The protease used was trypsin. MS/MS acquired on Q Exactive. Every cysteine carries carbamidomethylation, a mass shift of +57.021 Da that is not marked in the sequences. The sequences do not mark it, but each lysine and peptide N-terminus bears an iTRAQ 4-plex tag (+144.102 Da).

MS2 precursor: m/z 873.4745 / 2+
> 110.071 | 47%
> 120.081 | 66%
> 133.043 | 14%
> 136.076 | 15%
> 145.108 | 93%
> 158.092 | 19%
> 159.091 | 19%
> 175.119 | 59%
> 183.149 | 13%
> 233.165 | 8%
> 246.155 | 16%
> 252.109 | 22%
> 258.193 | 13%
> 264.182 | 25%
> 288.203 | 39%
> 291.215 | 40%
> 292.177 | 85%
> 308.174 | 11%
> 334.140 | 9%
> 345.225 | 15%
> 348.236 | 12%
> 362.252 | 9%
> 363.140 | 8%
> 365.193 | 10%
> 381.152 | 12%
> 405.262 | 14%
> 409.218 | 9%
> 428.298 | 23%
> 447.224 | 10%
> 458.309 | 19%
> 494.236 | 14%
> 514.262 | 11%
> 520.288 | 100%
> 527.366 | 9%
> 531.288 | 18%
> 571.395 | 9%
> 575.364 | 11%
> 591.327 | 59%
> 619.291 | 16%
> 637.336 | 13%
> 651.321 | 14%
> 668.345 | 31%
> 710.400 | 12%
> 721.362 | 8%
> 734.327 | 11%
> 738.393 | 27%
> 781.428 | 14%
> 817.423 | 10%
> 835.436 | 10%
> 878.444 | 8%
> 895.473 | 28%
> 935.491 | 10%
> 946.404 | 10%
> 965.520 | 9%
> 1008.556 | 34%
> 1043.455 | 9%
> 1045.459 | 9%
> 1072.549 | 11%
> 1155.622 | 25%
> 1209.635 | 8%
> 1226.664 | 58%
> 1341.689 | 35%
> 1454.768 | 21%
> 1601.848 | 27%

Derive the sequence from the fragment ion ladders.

The precursor appears at m/z 873.4745 with charge 2+; its neutral mass is 1744.934 Da.

With water plus a proton (19.018) as the starting point, the y ladder from the C-terminus reads:
y1 175.119: +156.101 = R
y2 288.203: +113.084 = L/I
y4 531.288: +243.085 = a gap that could be D + Q, or E + N, or G + W
y5 668.345: +137.057 = H
y6 781.428: +113.083 = L/I
y7 895.473: +114.045 = N
y8 1008.556: +113.083 = L/I
y9 1155.622: +147.066 = F
y10 1226.664: +71.042 = A
y11 1341.689: +115.025 = D
y12 1454.768: +113.079 = L/I
Subtracting the last y ion from MH+: 291.17 = F with the terminal +144.10

For the b series, read from the N-terminus and start from a proton (1.007):
b1 292.177: +291.170 = F with the terminal +144.10
b2 405.262: +113.085 = L/I
b3 520.288: +115.026 = D
b4 591.327: +71.039 = A
b5 738.393: +147.066 = F
b7 965.520: +227.127 = a gap that could be A + R, or L/I + N, or Q + V

These steps get as far as FLDAFLNLH[243.085 Da]LR, leaving the gaps open. Each L may be isoleucine.

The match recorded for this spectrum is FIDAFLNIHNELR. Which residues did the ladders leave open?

243.085 Da is NE, whose residues add up to 243.086.
Total: 1744.938 Da calculated, 1744.934 Da from the precursor.

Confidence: 99%
Identified fragments: 110.071 [imm H], 120.081 [imm F], 145.108 [tag ion], 158.092 [y1-NH3], 175.119 [y1], 252.109 [HN internal], 264.182 [a1], 288.203 [y2], 292.177 [b1], 334.140 [DAF internal], 363.140 [HNE-H2O internal], 365.193 [NIH internal], 381.152 [HNE internal], 405.262 [b2], 447.224 [IDAF internal], 494.236 [IHNE internal], 514.262 [y4-NH3], 520.288 [b3], 531.288 [y4], 591.327 [b4], 651.321 [y5-NH3], 668.345 [y5], 710.400 [a5], 721.362 [b11-NH3 2+], 738.393 [b5], 781.428 [y6], 878.444 [y7-NH3], 895.473 [y7], 965.520 [b7], 1008.556 [y8], 1155.622 [y9], 1209.635 [y10-NH3], 1226.664 [y10], 1341.689 [y11], 1454.768 [y12]